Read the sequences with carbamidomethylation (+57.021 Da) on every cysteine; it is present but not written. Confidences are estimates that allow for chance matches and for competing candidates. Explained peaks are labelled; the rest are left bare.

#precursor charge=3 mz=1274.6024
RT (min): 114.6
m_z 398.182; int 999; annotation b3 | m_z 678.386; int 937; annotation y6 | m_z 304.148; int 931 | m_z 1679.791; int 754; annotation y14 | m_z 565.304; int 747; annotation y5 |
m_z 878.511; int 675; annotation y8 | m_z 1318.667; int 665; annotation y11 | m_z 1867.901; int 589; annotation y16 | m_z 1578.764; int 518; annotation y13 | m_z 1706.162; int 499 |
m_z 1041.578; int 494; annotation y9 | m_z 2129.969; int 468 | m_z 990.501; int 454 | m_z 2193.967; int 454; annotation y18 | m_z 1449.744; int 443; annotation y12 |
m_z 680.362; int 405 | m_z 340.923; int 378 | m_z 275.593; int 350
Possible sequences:
* NPWPNVDAHSGVLLQYYGMTEMNYYTVLFGVSR (0.90)
Mods: none; Molecular formula: C175H253N43O50S2; Calculated monoisotopic mass: 3820.8018 Da; Taxon: Homo sapiens; Order not fixed by the main ion series: N1-W3, P4-Q15, G18-M19, N23-Y24, T26-V27, F29-R33

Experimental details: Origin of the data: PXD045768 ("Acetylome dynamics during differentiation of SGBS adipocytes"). Organism(s): Homo sapiens. Experimental condition: strain: SGBS; material: differentiating adipocytes (cells); treatment: adipogenic differentiation; extract: acetyl-lysine immunoaffinity enriched peptides. Protein digestion was performed with trypsin. Run on Q Exactive HF.